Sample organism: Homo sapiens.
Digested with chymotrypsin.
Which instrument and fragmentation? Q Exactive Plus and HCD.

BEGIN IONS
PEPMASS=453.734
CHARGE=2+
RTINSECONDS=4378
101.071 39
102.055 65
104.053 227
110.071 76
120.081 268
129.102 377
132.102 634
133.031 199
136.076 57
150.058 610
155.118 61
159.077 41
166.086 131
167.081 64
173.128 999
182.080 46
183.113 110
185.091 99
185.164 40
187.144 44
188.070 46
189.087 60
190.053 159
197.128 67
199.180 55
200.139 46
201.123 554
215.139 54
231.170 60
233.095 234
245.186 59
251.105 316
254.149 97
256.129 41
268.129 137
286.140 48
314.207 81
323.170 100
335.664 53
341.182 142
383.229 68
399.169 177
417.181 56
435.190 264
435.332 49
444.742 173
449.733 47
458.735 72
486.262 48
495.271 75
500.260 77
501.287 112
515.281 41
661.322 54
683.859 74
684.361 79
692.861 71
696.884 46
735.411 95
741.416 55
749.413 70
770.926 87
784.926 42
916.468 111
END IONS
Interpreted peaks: y1 +M = 150.058, y2 +T = 251.105, y4 +PS = 435.190, b2 +SL = 201.123, b3 +I = 314.207, y2-H2O = 233.095, y4-H2O = 417.181, b2-H2O = 183.113, b4-H2O = 383.229, a2 = 173.128, int SA = 159.077, int PS-H2O = 167.081, int PS = 185.091, int ST = 189.087, int SAP = 256.129, int PST-H2O = 268.129, int PST = 286.140, imm(M) = 104.053
Candidates:
#1 SLISAPSTM: very strong
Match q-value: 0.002
Protein match: Nck-associated protein 1 (NCKAP1, Q9Y2A7)
Taxon: Homo sapiens
Specificity: one end was not made by the enzyme
Residues the ladder does not order: S1-L2, S4-A5, P6-S7